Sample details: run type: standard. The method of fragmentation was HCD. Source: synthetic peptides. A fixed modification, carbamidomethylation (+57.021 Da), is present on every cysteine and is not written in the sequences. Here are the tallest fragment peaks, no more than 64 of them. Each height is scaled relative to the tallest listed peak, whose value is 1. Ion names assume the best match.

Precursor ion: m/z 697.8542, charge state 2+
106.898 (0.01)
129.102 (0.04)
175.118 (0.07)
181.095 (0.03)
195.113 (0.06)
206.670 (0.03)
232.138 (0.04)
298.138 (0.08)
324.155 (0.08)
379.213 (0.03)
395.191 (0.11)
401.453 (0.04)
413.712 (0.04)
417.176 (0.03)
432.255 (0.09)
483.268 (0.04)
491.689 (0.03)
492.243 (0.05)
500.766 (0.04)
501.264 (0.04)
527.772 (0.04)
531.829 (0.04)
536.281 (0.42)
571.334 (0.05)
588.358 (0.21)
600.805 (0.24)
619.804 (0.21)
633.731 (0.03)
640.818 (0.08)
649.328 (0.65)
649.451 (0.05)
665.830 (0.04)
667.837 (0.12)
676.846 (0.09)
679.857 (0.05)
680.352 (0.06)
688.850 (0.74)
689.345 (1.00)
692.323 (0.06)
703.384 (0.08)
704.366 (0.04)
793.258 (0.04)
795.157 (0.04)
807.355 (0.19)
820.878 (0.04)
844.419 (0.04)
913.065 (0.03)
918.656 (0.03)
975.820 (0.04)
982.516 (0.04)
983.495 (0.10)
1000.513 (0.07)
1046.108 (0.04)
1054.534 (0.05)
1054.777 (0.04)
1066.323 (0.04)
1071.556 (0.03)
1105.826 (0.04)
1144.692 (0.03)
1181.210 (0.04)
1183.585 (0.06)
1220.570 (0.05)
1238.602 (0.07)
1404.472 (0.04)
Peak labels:
ion	m/z
y1 +R	175.118
y2 +G	232.138
y4 +SL	432.255
y5 +R	588.358
y6 +D	703.384
y9 +PAE	1000.513
y9²⁺	500.766
y10 +A	1071.556
y10²⁺	536.281
y11²⁺ +E	600.805
y12²⁺ +P	649.328
b2 +PP	195.113
b3 +E	324.155
b4 +A	395.191
b5 +P	492.243
b7 +AE	692.323
b8 +D	807.355
b12	1220.570
y5-NH3	571.334
y9-H2O	982.516
y9-NH3	983.495
y10-NH3	1054.534
y10-NH3²⁺	527.772
y11-NH3	1183.585
y12-NH3²⁺	640.818
parent-H2O²⁺	688.850
parent-NH3²⁺	689.345
internal-PEA	298.138
y9²⁺ iso1	501.264
Candidate: PPEAPAEDRSLGR
Match confidence: confident, 99%
Competing matches: none found
Formula: C58H95N19O21